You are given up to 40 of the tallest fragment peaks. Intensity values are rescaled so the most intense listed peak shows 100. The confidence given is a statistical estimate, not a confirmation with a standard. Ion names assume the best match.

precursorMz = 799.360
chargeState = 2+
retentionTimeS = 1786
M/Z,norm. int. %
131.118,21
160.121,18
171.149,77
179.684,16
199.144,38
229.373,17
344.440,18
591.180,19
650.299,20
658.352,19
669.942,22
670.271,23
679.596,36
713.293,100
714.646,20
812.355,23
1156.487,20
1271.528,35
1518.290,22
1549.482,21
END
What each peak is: 713.29: y5 | 812.36: y6 +V | 1156.49: y9 +SEQ | 1271.53: y10 +D | 199.14: b2 +VV | 171.15: a2
Peptide candidates:
- VVQDSEQVN(+0.98)EM(+15.99)FR 80%
- anything else 20%

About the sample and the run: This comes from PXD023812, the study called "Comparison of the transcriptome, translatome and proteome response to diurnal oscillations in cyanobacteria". This sample is of Synechocystis sp. PCC 6803 substr. GT-I origin. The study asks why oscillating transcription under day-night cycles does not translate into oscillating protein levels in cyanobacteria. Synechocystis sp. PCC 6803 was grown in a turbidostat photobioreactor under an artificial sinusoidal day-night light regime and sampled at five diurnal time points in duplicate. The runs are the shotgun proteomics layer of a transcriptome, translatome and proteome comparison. Proteolytic enzyme: trypsin. Instrument = Q Exactive HF; fragmentation = HCD.